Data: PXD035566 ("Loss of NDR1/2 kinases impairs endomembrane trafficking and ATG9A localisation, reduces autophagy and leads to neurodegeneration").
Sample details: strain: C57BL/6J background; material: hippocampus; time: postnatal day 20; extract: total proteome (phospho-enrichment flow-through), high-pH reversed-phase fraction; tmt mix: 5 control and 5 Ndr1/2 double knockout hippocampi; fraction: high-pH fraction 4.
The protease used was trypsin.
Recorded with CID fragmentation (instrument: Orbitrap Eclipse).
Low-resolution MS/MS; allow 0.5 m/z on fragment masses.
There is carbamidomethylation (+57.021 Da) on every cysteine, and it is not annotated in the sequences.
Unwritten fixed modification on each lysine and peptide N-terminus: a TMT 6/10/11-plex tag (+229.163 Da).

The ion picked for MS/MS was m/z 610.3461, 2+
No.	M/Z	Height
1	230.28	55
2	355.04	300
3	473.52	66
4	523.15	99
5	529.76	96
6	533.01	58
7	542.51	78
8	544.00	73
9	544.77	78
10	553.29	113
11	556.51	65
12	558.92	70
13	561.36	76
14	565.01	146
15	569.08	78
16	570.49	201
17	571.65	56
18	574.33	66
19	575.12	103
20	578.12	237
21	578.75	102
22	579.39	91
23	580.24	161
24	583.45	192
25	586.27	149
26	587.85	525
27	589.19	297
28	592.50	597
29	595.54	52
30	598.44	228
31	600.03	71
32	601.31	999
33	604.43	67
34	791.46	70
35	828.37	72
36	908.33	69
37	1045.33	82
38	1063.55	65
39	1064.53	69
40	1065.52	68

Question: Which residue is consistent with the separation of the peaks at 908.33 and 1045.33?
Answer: Here the gap is 137.00, a match for histidine (H) with its residue mass of 137.06.

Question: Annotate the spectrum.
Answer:
542.51: b4+
601.31: prec-H2O++
791.46: y6+
908.33: b7+
1045.33: b8+

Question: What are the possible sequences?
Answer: GAALQTHHR
Chance of being right: 0.90
Also possible: none close

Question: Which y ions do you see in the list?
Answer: y6.

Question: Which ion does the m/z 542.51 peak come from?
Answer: At m/z 542.51: b4+, corresponding to the first 4 residues (GAAL), charge 1+.